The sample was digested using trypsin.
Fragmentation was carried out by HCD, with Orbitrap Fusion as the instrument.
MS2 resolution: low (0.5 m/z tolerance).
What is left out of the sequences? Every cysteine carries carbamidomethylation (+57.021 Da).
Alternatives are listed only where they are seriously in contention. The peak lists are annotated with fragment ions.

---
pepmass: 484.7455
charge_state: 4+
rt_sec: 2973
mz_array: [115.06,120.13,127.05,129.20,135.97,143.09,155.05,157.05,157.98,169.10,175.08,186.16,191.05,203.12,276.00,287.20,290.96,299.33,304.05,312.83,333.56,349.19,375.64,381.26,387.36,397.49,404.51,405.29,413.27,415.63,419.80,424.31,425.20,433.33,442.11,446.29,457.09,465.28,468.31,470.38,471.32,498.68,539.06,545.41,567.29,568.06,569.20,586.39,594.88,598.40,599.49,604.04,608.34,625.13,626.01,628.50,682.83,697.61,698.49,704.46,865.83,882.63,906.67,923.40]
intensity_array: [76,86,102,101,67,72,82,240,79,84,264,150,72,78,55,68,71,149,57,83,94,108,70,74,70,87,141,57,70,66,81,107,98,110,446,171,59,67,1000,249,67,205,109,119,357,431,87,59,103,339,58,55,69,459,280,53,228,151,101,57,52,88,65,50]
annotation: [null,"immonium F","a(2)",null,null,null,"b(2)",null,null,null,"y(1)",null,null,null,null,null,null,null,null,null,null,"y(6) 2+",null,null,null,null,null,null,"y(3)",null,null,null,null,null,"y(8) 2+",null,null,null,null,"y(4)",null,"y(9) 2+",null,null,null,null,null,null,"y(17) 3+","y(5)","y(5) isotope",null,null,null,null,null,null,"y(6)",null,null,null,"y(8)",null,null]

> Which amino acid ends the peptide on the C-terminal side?
The residue is arginine (R).

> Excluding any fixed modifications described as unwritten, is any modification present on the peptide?
No modification to report.

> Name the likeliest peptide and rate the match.
- GPVGHGFASMLGQVQGHTR [high]

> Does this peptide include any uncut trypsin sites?
None present.

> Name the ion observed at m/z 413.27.
Peak m/z 413.27 -> y(3): the last 3 residues (HTR), charge 1+.